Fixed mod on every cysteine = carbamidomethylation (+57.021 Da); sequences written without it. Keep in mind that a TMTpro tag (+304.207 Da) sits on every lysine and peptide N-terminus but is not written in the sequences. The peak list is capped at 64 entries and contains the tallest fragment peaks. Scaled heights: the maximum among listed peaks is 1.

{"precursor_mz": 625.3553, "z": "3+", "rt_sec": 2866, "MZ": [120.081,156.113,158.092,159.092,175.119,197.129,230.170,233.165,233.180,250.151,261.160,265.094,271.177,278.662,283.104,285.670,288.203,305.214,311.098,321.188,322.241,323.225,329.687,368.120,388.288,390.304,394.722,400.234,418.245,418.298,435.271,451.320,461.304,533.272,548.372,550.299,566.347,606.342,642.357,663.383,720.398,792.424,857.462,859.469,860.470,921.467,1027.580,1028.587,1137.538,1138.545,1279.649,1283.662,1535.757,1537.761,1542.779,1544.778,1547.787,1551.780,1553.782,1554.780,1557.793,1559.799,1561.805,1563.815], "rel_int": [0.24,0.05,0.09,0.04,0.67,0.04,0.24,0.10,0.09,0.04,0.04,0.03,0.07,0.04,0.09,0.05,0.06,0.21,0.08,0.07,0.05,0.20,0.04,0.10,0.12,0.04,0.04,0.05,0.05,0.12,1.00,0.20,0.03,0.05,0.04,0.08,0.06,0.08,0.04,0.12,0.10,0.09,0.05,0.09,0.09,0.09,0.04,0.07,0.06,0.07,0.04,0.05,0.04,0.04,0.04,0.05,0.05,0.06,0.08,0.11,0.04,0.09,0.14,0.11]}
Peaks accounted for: imm(F) (120.081) | y(1)-NH3 (158.092) | y(1) (175.119) | internal FL-CO (233.165) | internal FL (261.160) | y(2)-NH3 (271.177) | y(2) (288.203) | tag ion (305.214) | y(3)-NH3 (418.245) | y(3) (435.271) | y(4)-NH3 (533.272) | y(4) (550.299) | b(5)²⁺ (606.342) | y(5) (663.383) | b(7)²⁺ (720.398) | y(6) (792.424) | y(7) (921.467) | y(9) (1137.538) | y(9) 13C (1138.545)
Best hit: KSEEEIDFLR - 99%
Modified residues: only the fixed ones | Elemental formula: C71[13C]14H138N16[15N]4O26 | Calculated mass: 1873.0442 Da | Matched intensity: 50% | Source protein: Eukaryotic translation initiation factor 3 subunit L (Eif3l, A0A8I5ZLD0) | Neutral mass: 1873.044 Da | Residues the ladder does not order: S2-E3

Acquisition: Species: Rattus norvegicus. The sample: material: whole brain. The sample was digested using trypsin. Peptides were fragmented with HCD and the spectra were recorded on Orbitrap Fusion.